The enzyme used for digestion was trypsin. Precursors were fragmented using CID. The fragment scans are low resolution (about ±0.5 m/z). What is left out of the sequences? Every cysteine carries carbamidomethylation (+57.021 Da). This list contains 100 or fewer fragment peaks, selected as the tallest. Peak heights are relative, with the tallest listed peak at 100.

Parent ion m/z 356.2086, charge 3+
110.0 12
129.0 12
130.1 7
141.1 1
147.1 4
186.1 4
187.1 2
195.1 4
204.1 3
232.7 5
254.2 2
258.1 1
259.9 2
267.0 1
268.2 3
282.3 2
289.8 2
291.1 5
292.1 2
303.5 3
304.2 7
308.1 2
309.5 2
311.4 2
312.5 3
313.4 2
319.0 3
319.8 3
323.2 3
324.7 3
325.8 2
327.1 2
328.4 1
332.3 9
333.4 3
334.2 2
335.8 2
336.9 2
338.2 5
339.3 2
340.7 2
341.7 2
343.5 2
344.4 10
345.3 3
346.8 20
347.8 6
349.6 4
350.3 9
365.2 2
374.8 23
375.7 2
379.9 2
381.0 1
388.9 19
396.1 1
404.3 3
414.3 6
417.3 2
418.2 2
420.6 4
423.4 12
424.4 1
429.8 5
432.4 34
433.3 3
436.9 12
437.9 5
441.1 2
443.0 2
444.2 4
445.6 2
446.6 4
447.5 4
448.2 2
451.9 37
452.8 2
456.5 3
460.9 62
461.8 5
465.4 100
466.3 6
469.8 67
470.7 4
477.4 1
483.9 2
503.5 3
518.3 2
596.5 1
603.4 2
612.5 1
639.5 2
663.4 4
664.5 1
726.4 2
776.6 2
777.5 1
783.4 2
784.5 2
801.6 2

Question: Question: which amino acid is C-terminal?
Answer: K, that is, lysine.

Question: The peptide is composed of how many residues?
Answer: It has 11 residues.

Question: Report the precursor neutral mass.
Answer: Neutral mass = 3 × (m/z − 1.00728) = 1065.604 Da.

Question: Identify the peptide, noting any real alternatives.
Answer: HGLRAAGISGK
Chance of being right: 99%

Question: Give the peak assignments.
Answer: 110.0 -> imm(H); 129.0 -> y_1-H2O; 147.1 -> y_1; 195.1 -> b_2; 204.1 -> y_2; 291.1 -> y_3; 332.3 -> b_7(2+); 350.3 -> precursor-H2O(3+); 388.9 -> b_8(2+); 404.3 -> y_4; 423.4 -> b_9-H2O(2+); 432.4 -> b_9(2+); 436.9 -> y_9(2+); 451.9 -> b_10-H2O(2+); 460.9 -> b_10(2+); 465.4 -> y_10(2+); 603.4 -> y_7; 663.4 -> b_7; 664.5 -> b_7 13C; 776.6 -> b_8; 777.5 -> b_8 13C

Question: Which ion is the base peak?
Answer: m/z 465.4 represents y_10(2+), namely the last 10 residues (GLRAAGISGK), charge 2+.

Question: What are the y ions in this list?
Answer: y1, y2, y3, y4, y7, y9 and y10.

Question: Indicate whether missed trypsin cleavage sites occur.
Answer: No cut occurred after R4, so the count is 1.

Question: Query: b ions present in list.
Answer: b2, b7, b8, b9 and b10.